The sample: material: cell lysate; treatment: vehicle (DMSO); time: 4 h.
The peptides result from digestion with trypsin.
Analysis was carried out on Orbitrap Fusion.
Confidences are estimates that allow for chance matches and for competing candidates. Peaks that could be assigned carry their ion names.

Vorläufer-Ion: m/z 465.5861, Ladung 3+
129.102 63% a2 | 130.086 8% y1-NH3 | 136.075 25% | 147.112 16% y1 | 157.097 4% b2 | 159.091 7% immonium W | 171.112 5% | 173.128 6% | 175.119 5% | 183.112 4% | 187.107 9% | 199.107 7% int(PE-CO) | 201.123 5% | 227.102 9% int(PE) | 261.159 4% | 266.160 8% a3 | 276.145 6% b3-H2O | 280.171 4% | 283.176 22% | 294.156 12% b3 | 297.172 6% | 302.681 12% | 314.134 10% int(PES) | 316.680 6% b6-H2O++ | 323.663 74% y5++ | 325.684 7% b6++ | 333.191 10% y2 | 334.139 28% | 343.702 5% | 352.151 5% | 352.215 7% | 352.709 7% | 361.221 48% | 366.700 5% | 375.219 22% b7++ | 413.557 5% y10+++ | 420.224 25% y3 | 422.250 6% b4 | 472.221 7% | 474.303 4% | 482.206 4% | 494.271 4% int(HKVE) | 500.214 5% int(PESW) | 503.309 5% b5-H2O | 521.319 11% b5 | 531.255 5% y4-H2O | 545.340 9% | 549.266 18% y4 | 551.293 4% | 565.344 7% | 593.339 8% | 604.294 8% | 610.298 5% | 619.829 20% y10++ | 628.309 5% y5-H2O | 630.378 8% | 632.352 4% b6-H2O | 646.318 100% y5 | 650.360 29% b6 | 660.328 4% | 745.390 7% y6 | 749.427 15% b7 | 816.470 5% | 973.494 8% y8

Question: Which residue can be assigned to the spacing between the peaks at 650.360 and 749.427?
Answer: Measured gap 99.067 versus residue mass 99.068: a match to valine (V).

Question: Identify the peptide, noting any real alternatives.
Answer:
#1 GVHKVEVPESWK (0.99)